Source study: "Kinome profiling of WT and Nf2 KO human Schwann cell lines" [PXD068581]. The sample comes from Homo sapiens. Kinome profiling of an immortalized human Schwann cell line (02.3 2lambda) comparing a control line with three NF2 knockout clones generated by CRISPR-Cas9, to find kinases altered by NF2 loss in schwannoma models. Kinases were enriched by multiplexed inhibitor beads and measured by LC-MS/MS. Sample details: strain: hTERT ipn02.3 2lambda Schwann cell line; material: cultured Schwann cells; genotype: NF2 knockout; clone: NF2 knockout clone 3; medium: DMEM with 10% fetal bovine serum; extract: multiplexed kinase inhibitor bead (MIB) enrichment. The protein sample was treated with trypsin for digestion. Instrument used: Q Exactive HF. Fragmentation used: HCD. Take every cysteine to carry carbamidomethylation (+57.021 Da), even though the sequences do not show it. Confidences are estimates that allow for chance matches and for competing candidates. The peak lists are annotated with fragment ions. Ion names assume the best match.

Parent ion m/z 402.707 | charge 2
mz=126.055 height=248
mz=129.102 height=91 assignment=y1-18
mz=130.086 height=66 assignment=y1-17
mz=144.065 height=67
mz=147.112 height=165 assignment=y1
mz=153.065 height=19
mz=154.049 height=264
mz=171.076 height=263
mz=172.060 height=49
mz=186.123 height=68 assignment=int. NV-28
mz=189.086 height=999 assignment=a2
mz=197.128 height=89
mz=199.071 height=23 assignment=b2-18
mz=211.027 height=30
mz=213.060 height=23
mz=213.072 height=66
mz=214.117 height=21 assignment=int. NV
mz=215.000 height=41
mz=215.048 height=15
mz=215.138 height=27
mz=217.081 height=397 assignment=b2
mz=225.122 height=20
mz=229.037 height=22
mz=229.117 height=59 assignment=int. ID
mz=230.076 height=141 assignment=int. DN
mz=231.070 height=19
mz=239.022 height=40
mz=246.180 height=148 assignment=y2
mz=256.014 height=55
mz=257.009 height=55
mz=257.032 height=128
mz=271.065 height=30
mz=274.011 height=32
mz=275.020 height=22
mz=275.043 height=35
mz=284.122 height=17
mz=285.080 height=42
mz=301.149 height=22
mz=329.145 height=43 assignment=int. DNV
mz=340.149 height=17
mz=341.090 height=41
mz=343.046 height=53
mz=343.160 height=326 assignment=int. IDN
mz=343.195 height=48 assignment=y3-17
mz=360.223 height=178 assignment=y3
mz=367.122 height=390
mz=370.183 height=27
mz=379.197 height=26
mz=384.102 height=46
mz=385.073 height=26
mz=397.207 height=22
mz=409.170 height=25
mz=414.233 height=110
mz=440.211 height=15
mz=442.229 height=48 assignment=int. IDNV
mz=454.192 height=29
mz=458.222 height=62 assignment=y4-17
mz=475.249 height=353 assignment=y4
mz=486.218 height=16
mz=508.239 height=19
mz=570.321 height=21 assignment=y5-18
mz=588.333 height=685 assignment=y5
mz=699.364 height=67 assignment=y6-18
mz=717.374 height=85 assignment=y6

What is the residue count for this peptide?
A total of 7 residues.

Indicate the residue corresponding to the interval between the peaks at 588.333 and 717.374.
Measured gap 129.041 versus residue mass 129.043: a match to glutamate (E).

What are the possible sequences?
* SEIDNVK 0.99

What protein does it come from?
Keratin, type II cytoskeletal 1 (KRT1, P04264), residues 410 to 416.

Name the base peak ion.
Assignment for m/z 189.086: a2, i.e. the first 2 residues (SE), charge 1+, minus CO.

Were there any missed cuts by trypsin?
Missed cleavages: none.